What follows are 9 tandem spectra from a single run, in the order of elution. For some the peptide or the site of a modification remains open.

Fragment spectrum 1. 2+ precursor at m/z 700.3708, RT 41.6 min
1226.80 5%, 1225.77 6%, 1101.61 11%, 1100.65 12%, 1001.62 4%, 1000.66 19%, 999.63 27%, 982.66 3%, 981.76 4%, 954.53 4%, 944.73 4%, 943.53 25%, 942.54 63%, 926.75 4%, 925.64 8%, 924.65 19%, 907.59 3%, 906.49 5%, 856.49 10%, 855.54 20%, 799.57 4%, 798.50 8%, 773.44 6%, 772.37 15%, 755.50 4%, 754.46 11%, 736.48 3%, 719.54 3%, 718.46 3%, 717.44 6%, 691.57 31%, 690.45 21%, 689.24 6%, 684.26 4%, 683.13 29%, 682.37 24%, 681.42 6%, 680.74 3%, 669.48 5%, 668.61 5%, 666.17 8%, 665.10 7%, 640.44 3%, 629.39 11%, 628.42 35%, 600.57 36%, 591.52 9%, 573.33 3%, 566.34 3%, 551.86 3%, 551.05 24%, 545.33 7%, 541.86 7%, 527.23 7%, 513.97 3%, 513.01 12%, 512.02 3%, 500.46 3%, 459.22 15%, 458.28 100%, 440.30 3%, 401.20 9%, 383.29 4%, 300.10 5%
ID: AEVTGSGK(+42.01)K(+42.01)PWR (very likely)
Modifications: acetylation on K8 and acetylation on K9
Cleavages seen: 8 of 11
Peak assignments:
1226.80 5% b11 iso1, 1225.77 6% b11, 1101.61 11% none, 1100.65 12% y9, 1001.62 4% none, 1000.66 19% y8 iso1, 999.63 27% y8, 982.66 3% none, 981.76 4% none, 954.53 4% none, 944.73 4% none, 943.53 25% y7 iso1, 942.54 63% y7, 926.75 4% none, 925.64 8% none, 924.65 19% y7-H2O or b9-H2O, 907.59 3% none, 906.49 5% none, 856.49 10% y6 iso1, 855.54 20% y6, 799.57 4% y5 iso1, 798.50 8% y5, 773.44 6% b8 iso1, 772.37 15% b8, 755.50 4% none, 754.46 11% b8-H2O, 736.48 3% none, 719.54 3% none, 718.46 3% none, 717.44 6% none, 691.57 31% prec-H2O++, 690.45 21% none, 689.24 6% none, 684.26 4% none, 683.13 29% none, 682.37 24% none, 681.42 6% none, 680.74 3% none, 669.48 5% none, 668.61 5% none, 666.17 8% none, 665.10 7% none, 640.44 3% none, 629.39 11% y4 iso1, 628.42 35% y4, 600.57 36% y10++, 591.52 9% y10-H2O++, 573.33 3% none, 566.34 3% none, 551.86 3% none, 551.05 24% y9++, 545.33 7% b6, 541.86 7% none, 527.23 7% b6-H2O, 513.97 3% none, 513.01 12% none, 512.02 3% none, 500.46 3% y8++, 459.22 15% none, 458.28 100% y3 or b5, 440.30 3% none, 401.20 9% b4, 383.29 4% b4-H2O, 300.10 5% b3

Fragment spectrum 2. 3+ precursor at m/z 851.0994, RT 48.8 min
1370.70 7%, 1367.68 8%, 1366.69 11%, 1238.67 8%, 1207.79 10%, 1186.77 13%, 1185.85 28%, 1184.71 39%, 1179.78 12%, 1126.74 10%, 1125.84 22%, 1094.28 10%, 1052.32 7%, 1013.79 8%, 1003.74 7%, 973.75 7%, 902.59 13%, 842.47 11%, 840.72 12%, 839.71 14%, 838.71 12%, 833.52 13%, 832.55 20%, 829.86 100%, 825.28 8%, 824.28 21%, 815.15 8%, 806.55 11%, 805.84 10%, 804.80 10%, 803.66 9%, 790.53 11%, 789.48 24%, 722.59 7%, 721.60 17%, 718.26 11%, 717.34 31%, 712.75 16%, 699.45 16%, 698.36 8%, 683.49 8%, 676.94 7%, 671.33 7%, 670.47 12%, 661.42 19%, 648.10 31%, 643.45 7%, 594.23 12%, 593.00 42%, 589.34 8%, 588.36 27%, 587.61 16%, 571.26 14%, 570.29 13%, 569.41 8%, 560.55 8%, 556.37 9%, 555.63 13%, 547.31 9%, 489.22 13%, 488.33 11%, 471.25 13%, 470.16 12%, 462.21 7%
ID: HYM(+15.99)QKEIYEQPNAIKNTLTGR as its M+1 isotope (near certain)
Modifications: oxidation on M3
Cleavages seen: 10 of 20
Peak assignments:
1370.70 7% none, 1367.68 8% b10 iso1, 1366.69 11% b10, 1238.67 8% b9, 1207.79 10% none, 1186.77 13% none, 1185.85 28% y11 iso1, 1184.71 39% y11, 1179.78 12% b20-H2O++, 1126.74 10% none, 1125.84 22% y19++, 1094.28 10% none, 1052.32 7% y18++, 1013.79 8% none, 1003.74 7% none, 973.75 7% y9, 902.59 13% y8, 842.47 11% none, 840.72 12% none, 839.71 14% none, 838.71 12% none, 833.52 13% none, 832.55 20% none, 829.86 100% none, 825.28 8% none, 824.28 21% none, 815.15 8% none, 806.55 11% none, 805.84 10% none, 804.80 10% none, 803.66 9% none, 790.53 11% y7 iso1, 789.48 24% y7, 722.59 7% none, 721.60 17% y13++, 718.26 11% none, 717.34 31% none, 712.75 16% none, 699.45 16% none, 698.36 8% none, 683.49 8% none, 676.94 7% none, 671.33 7% none, 670.47 12% none, 661.42 19% y6, 648.10 31% y12-H2O++, 643.45 7% y6-H2O, 594.23 12% none, 593.00 42% y11++, 589.34 8% none, 588.36 27% none, 587.61 16% none, 571.26 14% none, 570.29 13% none, 569.41 8% none, 560.55 8% none, 556.37 9% none, 555.63 13% none, 547.31 9% y5, 489.22 13% none, 488.33 11% none, 471.25 13% none, 470.16 12% none, 462.21 7% none

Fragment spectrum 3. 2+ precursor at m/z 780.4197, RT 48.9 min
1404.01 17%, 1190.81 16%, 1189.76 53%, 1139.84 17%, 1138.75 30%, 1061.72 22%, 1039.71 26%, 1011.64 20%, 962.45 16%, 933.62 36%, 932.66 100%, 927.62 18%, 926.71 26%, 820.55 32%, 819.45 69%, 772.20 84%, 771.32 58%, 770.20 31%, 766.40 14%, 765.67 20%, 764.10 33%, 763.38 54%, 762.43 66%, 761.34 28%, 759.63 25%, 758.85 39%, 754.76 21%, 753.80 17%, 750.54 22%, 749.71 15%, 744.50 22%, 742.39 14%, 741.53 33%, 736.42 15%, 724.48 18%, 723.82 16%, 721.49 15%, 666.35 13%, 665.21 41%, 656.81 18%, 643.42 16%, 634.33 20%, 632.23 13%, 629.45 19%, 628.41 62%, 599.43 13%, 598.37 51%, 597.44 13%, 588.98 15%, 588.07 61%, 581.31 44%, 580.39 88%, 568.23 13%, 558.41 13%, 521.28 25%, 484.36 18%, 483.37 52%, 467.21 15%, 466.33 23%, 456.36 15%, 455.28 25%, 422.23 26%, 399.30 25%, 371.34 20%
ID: ITRQEIGQIVGCSR (near certain)
Modifications: none
Cleavages seen: 8 of 13
Peak assignments:
1404.01 17% none, 1190.81 16% y11 iso1, 1189.76 53% y11, 1139.84 17% b10 iso1, 1138.75 30% b10, 1061.72 22% y10, 1039.71 26% b9, 1011.64 20% a9, 962.45 16% none, 933.62 36% y9 iso1, 932.66 100% y9, 927.62 18% b8 iso1, 926.71 26% b8, 820.55 32% y8 iso1, 819.45 69% y8, 772.20 84% none, 771.32 58% prec-H2O++, 770.20 31% none, 766.40 14% none, 765.67 20% none, 764.10 33% none, 763.38 54% none, 762.43 66% y7, 761.34 28% none, 759.63 25% none, 758.85 39% none, 754.76 21% none, 753.80 17% none, 750.54 22% none, 749.71 15% none, 744.50 22% y7-H2O, 742.39 14% b6 iso1, 741.53 33% b6, 736.42 15% none, 724.48 18% b6-NH3, 723.82 16% none, 721.49 15% none, 666.35 13% none, 665.21 41% none, 656.81 18% none, 643.42 16% none, 634.33 20% y6, 632.23 13% none, 629.45 19% b5 iso1, 628.41 62% b5, 599.43 13% none, 598.37 51% none, 597.44 13% none, 588.98 15% none, 588.07 61% none, 581.31 44% none, 580.39 88% none, 568.23 13% none, 558.41 13% none, 521.28 25% y5, 484.36 18% none, 483.37 52% none, 467.21 15% none, 466.33 23% none, 456.36 15% none, 455.28 25% none, 422.23 26% y4, 399.30 25% none, 371.34 20% b3

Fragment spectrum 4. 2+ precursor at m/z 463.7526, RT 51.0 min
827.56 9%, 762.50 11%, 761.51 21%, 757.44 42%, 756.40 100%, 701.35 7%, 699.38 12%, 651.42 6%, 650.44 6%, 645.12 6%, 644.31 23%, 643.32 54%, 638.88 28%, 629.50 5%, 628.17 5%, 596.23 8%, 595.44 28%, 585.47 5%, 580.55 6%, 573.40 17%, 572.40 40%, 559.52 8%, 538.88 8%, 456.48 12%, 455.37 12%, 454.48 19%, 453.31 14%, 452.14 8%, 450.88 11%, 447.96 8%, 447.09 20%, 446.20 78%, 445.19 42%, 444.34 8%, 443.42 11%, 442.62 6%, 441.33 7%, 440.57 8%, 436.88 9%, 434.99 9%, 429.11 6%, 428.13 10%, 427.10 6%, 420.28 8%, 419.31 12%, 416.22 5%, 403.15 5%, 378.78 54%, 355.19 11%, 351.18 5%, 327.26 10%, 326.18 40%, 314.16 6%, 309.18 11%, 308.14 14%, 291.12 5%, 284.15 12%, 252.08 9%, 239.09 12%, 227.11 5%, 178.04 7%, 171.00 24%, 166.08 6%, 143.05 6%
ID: VALADKYF (near certain)
Modifications: none
Cleavages seen: 5 of 7
Peak assignments:
827.56 9% y7, 762.50 11% b7 iso1, 761.51 21% b7, 757.44 42% y6 iso1, 756.40 100% y6, 701.35 7% none, 699.38 12% none, 651.42 6% none, 650.44 6% none, 645.12 6% none, 644.31 23% y5 iso1, 643.32 54% y5, 638.88 28% none, 629.50 5% none, 628.17 5% none, 596.23 8% none, 595.44 28% none, 585.47 5% none, 580.55 6% none, 573.40 17% y4 iso1, 572.40 40% y4, 559.52 8% none, 538.88 8% none, 456.48 12% none, 455.37 12% none, 454.48 19% none, 453.31 14% none, 452.14 8% b5-H2O, 450.88 11% none, 447.96 8% none, 447.09 20% none, 446.20 78% none, 445.19 42% none, 444.34 8% none, 443.42 11% none, 442.62 6% none, 441.33 7% none, 440.57 8% none, 436.88 9% none, 434.99 9% none, 429.11 6% none, 428.13 10% none, 427.10 6% none, 420.28 8% none, 419.31 12% none, 416.22 5% none, 403.15 5% none, 378.78 54% y6++, 355.19 11% b4, 351.18 5% none, 327.26 10% none, 326.18 40% none, 314.16 6% none, 309.18 11% none, 308.14 14% none, 291.12 5% none, 284.15 12% b3, 252.08 9% none, 239.09 12% none, 227.11 5% none, 178.04 7% none, 171.00 24% b2, 166.08 6% y1, 143.05 6% a2

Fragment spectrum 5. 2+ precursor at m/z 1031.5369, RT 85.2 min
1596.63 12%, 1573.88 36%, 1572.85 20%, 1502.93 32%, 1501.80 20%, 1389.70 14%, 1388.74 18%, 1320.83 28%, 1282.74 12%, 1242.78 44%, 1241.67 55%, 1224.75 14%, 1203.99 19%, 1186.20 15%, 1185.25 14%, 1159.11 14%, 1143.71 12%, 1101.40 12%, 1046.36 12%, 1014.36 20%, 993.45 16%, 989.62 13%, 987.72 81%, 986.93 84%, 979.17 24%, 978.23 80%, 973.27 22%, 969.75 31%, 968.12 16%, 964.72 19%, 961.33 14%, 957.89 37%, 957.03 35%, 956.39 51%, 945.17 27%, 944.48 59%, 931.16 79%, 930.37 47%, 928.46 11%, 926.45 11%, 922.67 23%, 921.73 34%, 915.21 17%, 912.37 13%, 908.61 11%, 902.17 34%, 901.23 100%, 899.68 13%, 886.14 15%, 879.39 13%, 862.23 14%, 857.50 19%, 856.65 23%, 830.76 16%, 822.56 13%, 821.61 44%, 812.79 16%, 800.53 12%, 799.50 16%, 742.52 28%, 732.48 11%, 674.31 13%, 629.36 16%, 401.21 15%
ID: NFPNRLGTGANVFLASAELA (near certain)
Modifications: none
Cleavages seen: 10 of 19
Peak assignments:
1596.63 12% none, 1573.88 36% none, 1572.85 20% b15, 1502.93 32% none, 1501.80 20% b14, 1389.70 14% b13 iso1, 1388.74 18% b13, 1320.83 28% y14, 1282.74 12% none, 1242.78 44% b12 iso1, 1241.67 55% b12, 1224.75 14% b12-NH3, 1203.99 19% none, 1186.20 15% none, 1185.25 14% none, 1159.11 14% none, 1143.71 12% none, 1101.40 12% none, 1046.36 12% none, 1014.36 20% none, 993.45 16% none, 989.62 13% none, 987.72 81% none, 986.93 84% none, 979.17 24% none, 978.23 80% none, 973.27 22% none, 969.75 31% none, 968.12 16% none, 964.72 19% none, 961.33 14% none, 957.89 37% b9, 957.03 35% none, 956.39 51% none, 945.17 27% none, 944.48 59% none, 931.16 79% none, 930.37 47% none, 928.46 11% none, 926.45 11% none, 922.67 23% none, 921.73 34% none, 915.21 17% none, 912.37 13% none, 908.61 11% none, 902.17 34% none, 901.23 100% y18++, 899.68 13% none, 886.14 15% none, 879.39 13% none, 862.23 14% none, 857.50 19% none, 856.65 23% none, 830.76 16% b16++, 822.56 13% y8 iso1, 821.61 44% y8, 812.79 16% none, 800.53 12% none, 799.50 16% b7, 742.52 28% b6, 732.48 11% none, 674.31 13% y7, 629.36 16% b5, 401.21 15% none

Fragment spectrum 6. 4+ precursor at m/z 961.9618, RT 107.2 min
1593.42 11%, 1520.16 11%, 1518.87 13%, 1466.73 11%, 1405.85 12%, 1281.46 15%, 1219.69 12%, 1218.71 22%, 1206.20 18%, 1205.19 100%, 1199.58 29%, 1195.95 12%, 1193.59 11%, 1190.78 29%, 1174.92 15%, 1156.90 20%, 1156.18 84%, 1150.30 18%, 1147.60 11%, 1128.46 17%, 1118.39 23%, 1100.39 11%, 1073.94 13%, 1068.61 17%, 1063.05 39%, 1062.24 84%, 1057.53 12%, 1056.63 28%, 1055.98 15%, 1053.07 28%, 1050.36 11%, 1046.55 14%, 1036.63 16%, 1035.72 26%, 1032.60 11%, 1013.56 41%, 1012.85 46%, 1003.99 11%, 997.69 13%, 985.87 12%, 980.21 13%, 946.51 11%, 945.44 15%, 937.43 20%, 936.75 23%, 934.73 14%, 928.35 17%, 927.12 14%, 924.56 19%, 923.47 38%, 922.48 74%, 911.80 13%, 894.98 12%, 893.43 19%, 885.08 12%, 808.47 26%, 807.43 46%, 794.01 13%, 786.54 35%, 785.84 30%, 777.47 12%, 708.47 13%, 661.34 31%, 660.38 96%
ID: LTKGQEHALENYWPVM(+15.99)GVEFSEDMLDFPALFGR as its M+2 isotope (likely); else LTKGQEHALENYWPVMGVEFSEDM(+15.99)LDFPALFGR as its M+2 isotope (long shot)
Positional isomers that this scan does not fully resolve.
Peak assignments, assuming the first:
1593.42 11% none, 1520.16 11% none, 1518.87 13% b26++, 1466.73 11% none, 1405.85 12% none, 1281.46 15% y11 or b22++, 1219.69 12% none, 1218.71 22% none, 1206.20 18% none, 1205.19 100% none, 1199.58 29% none, 1195.95 12% none, 1193.59 11% none, 1190.78 29% none, 1174.92 15% none, 1156.90 20% none, 1156.18 84% none, 1150.30 18% none, 1147.60 11% none, 1128.46 17% none, 1118.39 23% none, 1100.39 11% none, 1073.94 13% none, 1068.61 17% none, 1063.05 39% none, 1062.24 84% b27+++, 1057.53 12% none, 1056.63 28% none, 1055.98 15% none, 1053.07 28% none, 1050.36 11% none, 1046.55 14% none, 1036.63 16% none, 1035.72 26% b18++ or y9, 1032.60 11% none, 1013.56 41% none, 1012.85 46% b26+++, 1003.99 11% none, 997.69 13% none, 985.87 12% b17++, 980.21 13% none, 946.51 11% none, 945.44 15% none, 937.43 20% none, 936.75 23% none, 934.73 14% none, 928.35 17% none, 927.12 14% none, 924.56 19% none, 923.47 38% y8 iso1, 922.48 74% y8, 911.80 13% none, 894.98 12% none, 893.43 19% none, 885.08 12% none, 808.47 26% y7 iso1, 807.43 46% y7, 794.01 13% none, 786.54 35% none, 785.84 30% b13++, 777.47 12% none, 708.47 13% none, 661.34 31% y6 iso1, 660.38 96% y6

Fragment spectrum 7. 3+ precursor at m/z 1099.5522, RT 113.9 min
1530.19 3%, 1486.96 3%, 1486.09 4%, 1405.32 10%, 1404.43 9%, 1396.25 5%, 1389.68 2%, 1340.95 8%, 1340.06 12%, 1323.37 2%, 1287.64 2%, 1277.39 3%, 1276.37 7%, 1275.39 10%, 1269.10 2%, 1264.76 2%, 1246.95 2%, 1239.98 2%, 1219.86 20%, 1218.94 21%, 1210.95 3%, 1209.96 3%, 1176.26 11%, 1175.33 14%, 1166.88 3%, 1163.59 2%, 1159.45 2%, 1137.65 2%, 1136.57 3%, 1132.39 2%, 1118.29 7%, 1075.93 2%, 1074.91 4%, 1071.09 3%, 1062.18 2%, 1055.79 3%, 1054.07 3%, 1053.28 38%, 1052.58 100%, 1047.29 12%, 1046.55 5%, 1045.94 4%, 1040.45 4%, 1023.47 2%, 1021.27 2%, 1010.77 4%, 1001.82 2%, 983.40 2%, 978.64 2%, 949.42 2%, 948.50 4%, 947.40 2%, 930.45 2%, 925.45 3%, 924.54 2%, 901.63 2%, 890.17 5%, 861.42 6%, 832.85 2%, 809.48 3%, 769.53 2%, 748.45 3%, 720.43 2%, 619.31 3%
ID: AAPSYEELSNSQELLETGIKVIDLMCPFAK (very likely)
Modifications: none
Cleavages seen: 11 of 29
Peak assignments:
1530.19 3% none, 1486.96 3% none, 1486.09 4% none, 1405.32 10% none, 1404.43 9% y25++, 1396.25 5% none, 1389.68 2% b13-NH3, 1340.95 8% none, 1340.06 12% y24++, 1323.37 2% none, 1287.64 2% none, 1277.39 3% none, 1276.37 7% none, 1275.39 10% y23++, 1269.10 2% none, 1264.76 2% none, 1246.95 2% none, 1239.98 2% none, 1219.86 20% none, 1218.94 21% y22++, 1210.95 3% none, 1209.96 3% none, 1176.26 11% none, 1175.33 14% y21++, 1166.88 3% none, 1163.59 2% none, 1159.45 2% none, 1137.65 2% y10 iso1, 1136.57 3% y10, 1132.39 2% b11-NH3, 1118.29 7% y20++, 1075.93 2% none, 1074.91 4% none, 1071.09 3% none, 1062.18 2% none, 1055.79 3% none, 1054.07 3% none, 1053.28 38% none, 1052.58 100% y28+++, 1047.29 12% none, 1046.55 5% none, 1045.94 4% none, 1040.45 4% none, 1023.47 2% none, 1021.27 2% none, 1010.77 4% y18++, 1001.82 2% none, 983.40 2% none, 978.64 2% none, 949.42 2% b9 iso1, 948.50 4% b9, 947.40 2% none, 930.45 2% b9-H2O, 925.45 3% none, 924.54 2% y8, 901.63 2% none, 890.17 5% none, 861.42 6% b8, 832.85 2% none, 809.48 3% y7, 769.53 2% none, 748.45 3% b7, 720.43 2% none, 619.31 3% b6

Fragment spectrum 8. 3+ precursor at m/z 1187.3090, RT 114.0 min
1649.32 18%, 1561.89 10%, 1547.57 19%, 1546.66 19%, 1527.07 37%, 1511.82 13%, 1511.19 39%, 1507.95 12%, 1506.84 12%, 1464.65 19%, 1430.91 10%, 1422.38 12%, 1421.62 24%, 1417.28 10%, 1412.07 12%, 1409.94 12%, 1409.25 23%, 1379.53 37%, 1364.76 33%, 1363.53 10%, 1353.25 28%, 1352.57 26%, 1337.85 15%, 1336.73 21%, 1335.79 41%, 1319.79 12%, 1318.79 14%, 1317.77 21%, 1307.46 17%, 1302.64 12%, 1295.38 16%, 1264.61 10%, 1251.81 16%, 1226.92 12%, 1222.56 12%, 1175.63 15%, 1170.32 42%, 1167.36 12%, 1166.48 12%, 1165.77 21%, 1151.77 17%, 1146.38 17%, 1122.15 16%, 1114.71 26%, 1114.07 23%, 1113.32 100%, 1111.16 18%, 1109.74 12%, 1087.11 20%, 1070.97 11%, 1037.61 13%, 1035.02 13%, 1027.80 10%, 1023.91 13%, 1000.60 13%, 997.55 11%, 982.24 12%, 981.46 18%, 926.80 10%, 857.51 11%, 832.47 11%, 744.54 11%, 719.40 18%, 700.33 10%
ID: ILELAGFLDSYIPEPERAIDKPFLLPIEDVF (very likely)
Modifications: none
Cleavages seen: 10 of 30
Peak assignments:
1649.32 18% none, 1561.89 10% b14, 1547.57 19% none, 1546.66 19% y27++, 1527.07 37% none, 1511.82 13% none, 1511.19 39% y26++, 1507.95 12% none, 1506.84 12% none, 1464.65 19% none, 1430.91 10% none, 1422.38 12% none, 1421.62 24% b25++, 1417.28 10% none, 1412.07 12% none, 1409.94 12% none, 1409.25 23% none, 1379.53 37% none, 1364.76 33% b24++, 1363.53 10% none, 1353.25 28% none, 1352.57 26% y23++, 1337.85 15% none, 1336.73 21% b12 iso1, 1335.79 41% b12, 1319.79 12% none, 1318.79 14% y11 iso1, 1317.77 21% y11, 1307.46 17% none, 1302.64 12% none, 1295.38 16% none, 1264.61 10% none, 1251.81 16% none, 1226.92 12% none, 1222.56 12% b11, 1175.63 15% none, 1170.32 42% none, 1167.36 12% none, 1166.48 12% none, 1165.77 21% none, 1151.77 17% none, 1146.38 17% none, 1122.15 16% b20++, 1114.71 26% none, 1114.07 23% none, 1113.32 100% y19++, 1111.16 18% none, 1109.74 12% none, 1087.11 20% none, 1070.97 11% none, 1037.61 13% none, 1035.02 13% none, 1027.80 10% none, 1023.91 13% none, 1000.60 13% none, 997.55 11% none, 982.24 12% none, 981.46 18% none, 926.80 10% none, 857.51 11% b8, 832.47 11% y7, 744.54 11% b7, 719.40 18% y6, 700.33 10% none

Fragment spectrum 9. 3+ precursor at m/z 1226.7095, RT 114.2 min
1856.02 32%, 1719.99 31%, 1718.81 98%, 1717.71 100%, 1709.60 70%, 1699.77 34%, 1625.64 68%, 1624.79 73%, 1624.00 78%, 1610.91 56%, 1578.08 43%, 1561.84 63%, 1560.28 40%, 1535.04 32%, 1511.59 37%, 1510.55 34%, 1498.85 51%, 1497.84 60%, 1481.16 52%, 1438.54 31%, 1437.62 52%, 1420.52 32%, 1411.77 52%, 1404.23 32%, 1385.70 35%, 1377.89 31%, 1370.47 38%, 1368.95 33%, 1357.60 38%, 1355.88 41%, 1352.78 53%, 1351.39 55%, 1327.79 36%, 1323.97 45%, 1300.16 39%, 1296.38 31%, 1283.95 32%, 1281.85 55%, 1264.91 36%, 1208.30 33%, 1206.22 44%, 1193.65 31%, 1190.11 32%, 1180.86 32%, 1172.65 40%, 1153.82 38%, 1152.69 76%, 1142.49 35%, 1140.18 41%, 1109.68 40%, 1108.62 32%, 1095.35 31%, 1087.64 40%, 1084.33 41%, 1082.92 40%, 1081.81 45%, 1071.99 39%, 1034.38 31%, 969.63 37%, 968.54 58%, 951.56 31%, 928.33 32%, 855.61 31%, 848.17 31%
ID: FGLIPEFIGRLPVVATLNELSEEALIQILKEPK as its M+1 isotope (very likely)
Modifications: none
Cleavages seen: 10 of 32
Peak assignments:
1856.02 32% none, 1719.99 31% none, 1718.81 98% none, 1717.71 100% b31++, 1709.60 70% none, 1699.77 34% none, 1625.64 68% none, 1624.79 73% none, 1624.00 78% y29++, 1610.91 56% y14, 1578.08 43% none, 1561.84 63% none, 1560.28 40% none, 1535.04 32% none, 1511.59 37% none, 1510.55 34% none, 1498.85 51% y13 iso1, 1497.84 60% y13, 1481.16 52% none, 1438.54 31% none, 1437.62 52% y26++, 1420.52 32% none, 1411.77 52% b26++, 1404.23 32% none, 1385.70 35% none, 1377.89 31% none, 1370.47 38% none, 1368.95 33% none, 1357.60 38% none, 1355.88 41% none, 1352.78 53% y24++, 1351.39 55% none, 1327.79 36% none, 1323.97 45% none, 1300.16 39% none, 1296.38 31% none, 1283.95 32% none, 1281.85 55% y11, 1264.91 36% none, 1208.30 33% none, 1206.22 44% none, 1193.65 31% none, 1190.11 32% none, 1180.86 32% none, 1172.65 40% none, 1153.82 38% y10 iso1, 1152.69 76% y10, 1142.49 35% none, 1140.18 41% none, 1109.68 40% none, 1108.62 32% none, 1095.35 31% none, 1087.64 40% none, 1084.33 41% none, 1082.92 40% none, 1081.81 45% none, 1071.99 39% none, 1034.38 31% b19++ or y18++, 969.63 37% none, 968.54 58% y8, 951.56 31% none, 928.33 32% none, 855.61 31% y7, 848.17 31% none

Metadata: Proteins were digested with trypsin. Which instrument and fragmentation? LTQ Orbitrap Elite and CID. Fragments were measured at unit resolution, so match them within 0.5 m/z.